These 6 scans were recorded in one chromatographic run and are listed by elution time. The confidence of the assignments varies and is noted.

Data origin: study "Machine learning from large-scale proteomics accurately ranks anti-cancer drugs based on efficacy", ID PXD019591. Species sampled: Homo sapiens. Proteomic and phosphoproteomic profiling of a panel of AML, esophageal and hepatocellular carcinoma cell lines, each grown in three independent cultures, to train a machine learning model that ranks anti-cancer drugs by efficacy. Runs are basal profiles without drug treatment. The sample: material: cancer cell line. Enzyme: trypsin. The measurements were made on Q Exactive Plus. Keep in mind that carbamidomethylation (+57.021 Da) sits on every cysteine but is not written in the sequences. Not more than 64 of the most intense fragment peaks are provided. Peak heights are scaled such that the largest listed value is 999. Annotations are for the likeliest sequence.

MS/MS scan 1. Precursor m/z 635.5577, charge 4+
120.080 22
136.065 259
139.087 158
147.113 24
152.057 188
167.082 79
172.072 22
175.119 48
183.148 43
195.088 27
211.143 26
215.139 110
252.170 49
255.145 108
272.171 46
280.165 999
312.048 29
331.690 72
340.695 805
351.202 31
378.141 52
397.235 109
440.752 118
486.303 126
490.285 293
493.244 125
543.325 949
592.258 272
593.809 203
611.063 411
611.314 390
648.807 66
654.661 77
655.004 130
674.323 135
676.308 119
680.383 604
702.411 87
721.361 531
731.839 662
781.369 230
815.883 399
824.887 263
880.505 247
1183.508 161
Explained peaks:
175.119  y1
272.171  y2
486.303  y4
543.325  y5
680.383  y6
340.695  y6²⁺
397.235  y7²⁺
880.505  y8
440.752  y8²⁺
490.285  y9²⁺
721.361  y19³⁺
593.809  y21⁴⁺
378.141  b3
255.145  y2-NH3
331.690  y6-H2O²⁺
167.082  b2-H3PO4
280.165  b3-H3PO4
351.202  b4-H3PO4
493.244  b9-H3PO4²⁺
674.323  b12-H3PO4²⁺
731.839  b13-H3PO4²⁺
781.369  b14-H3PO4²⁺
824.887  b15-H3PO4²⁺
611.063  precursor-H3PO4⁴⁺
183.148  int. PL-CO
195.088  int. HG
211.143  int. PL
215.139  int. TL
611.314  precursor-H3PO4⁴⁺ iso1
Hits:
- S[Phospho]PLAEHRPDAYQDVSIHGTLPR [confident]
Modified residues: phosphorylation on S1; Observed mass: 2538.202 Da

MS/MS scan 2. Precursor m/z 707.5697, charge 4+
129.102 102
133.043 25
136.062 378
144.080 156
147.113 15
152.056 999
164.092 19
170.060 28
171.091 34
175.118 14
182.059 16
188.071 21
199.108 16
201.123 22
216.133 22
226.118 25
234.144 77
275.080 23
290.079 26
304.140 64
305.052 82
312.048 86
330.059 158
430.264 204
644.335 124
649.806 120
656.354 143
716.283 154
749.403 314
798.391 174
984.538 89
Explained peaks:
147.113  y1
234.144  y2
430.264  y4
656.354  y6
649.806  y11²⁺
798.391  y14²⁺
716.283  b6
129.102  y1-H2O
216.133  y2-H2O
644.335  y12-H3PO4²⁺
749.403  y14-H3PO4²⁺
226.118  b2-NH3
133.043  C(cam) immonium
Hits:
- NKQDDDLNCEPLSPHNIT[Phospho]PEPVSK [tentative]
- NKQDDDLNCEPLS[Phospho]PHNITPEPVSK [tentative]
These differ only in where the modification sits.
Observed mass: 2826.250 Da

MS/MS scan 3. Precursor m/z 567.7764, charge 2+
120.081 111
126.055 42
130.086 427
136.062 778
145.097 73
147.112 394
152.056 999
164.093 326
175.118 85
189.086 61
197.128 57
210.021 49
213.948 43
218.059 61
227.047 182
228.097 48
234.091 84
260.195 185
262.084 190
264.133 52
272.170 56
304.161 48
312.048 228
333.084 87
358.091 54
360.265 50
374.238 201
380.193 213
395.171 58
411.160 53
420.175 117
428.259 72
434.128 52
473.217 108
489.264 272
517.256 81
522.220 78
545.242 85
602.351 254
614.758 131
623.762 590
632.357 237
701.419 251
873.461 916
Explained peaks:
147.112  y1
260.195  y2
374.238  y3
489.264  y4
602.351  y5
701.419  y6
873.461  y8
517.256  y9²⁺
262.084  b2
434.128  b4
130.086  y1-NH3
234.091  a2
333.084  int. CGD
Hits:
- TCGDVLDNLK [confident]
Modified residues: only the fixed ones; Observed mass: 1133.538 Da

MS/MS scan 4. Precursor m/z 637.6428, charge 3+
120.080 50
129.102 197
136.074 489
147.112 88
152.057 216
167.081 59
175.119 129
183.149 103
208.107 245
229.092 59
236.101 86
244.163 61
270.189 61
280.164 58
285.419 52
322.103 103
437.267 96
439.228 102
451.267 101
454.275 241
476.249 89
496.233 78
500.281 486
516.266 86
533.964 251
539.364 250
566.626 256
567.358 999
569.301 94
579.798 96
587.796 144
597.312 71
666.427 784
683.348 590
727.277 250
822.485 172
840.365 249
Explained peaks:
175.119  y1
500.281  y4
496.233  y8²⁺
270.189  b2
454.275  b4
567.358  b5
666.427  b6
569.301  y5-H3PO4
683.348  y6-H3PO4
822.485  b8-H3PO4
539.364  a5
Hits:
- RIPSIVSS[Phospho]PLNS[Phospho]PLDR [leaning]
- RIPSIVS[Phospho]SPLNS[Phospho]PLDR [doubtful]
These differ only in where the modification sits.
Observed mass: 1909.907 Da

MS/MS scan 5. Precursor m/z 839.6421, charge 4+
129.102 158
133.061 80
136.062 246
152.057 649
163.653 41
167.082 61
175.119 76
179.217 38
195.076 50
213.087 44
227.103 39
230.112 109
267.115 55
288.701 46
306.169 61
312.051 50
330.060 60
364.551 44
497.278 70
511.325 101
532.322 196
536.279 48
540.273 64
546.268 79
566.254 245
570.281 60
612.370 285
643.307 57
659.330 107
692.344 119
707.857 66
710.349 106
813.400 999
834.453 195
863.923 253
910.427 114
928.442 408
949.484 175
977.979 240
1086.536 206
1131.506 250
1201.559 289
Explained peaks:
175.119  y1
532.322  y4
834.453  y7
949.484  y8
1086.536  y9
1201.559  y10
813.400  y14²⁺
863.923  y15²⁺
928.442  y16²⁺
977.979  y17²⁺
710.349  b6
511.325  b5-H3PO4
612.370  b6-H3PO4
692.344  b6-H2O
213.087  int. PD
230.112  int. TQ
Hits:
- KTVS[Phospho]LTPS[Phospho]PTTQVETPDLVDHDNTSPLFR [doubtful]
- KT[Phospho]VSLTPS[Phospho]PTTQVETPDLVDHDNTSPLFR [doubtful]
- KTVSLT[Phospho]PS[Phospho]PTTQVETPDLVDHDNTSPLFR [doubtful]
These differ only in where the modification sits.
Observed mass: 3354.539 Da

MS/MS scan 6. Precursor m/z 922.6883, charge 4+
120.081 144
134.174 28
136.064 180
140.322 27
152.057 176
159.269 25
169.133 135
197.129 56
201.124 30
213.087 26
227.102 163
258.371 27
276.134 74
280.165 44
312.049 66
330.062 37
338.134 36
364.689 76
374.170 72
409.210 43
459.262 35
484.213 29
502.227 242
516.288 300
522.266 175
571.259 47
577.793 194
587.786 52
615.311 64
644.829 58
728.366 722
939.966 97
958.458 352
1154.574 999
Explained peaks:
516.288  y4
728.366  y6
364.689  y6²⁺
958.458  y8
1154.574  y10
577.793  y10²⁺
201.124  b2
571.259  b10²⁺
939.966  y16-H2O²⁺
280.165  b3-H2O
522.266  b10-H3PO4²⁺
587.786  b11-H3PO4²⁺
169.133  int. PV-CO
197.129  int. PV
213.087  int. PD
227.102  int. PE
276.134  int. FQ
374.170  int. PEF
502.227  int. QPEF
615.311  int. PEFQL
120.081  F immonium
Hits:
- SLPVHTS[Phospho]PQNMLMFQQPEFQLPVTEPDINNR [tentative]
- SLPVHT[Phospho]SPQNMLMFQQPEFQLPVTEPDINNR [doubtful]
These differ only in where the modification sits.
Observed mass: 3686.724 Da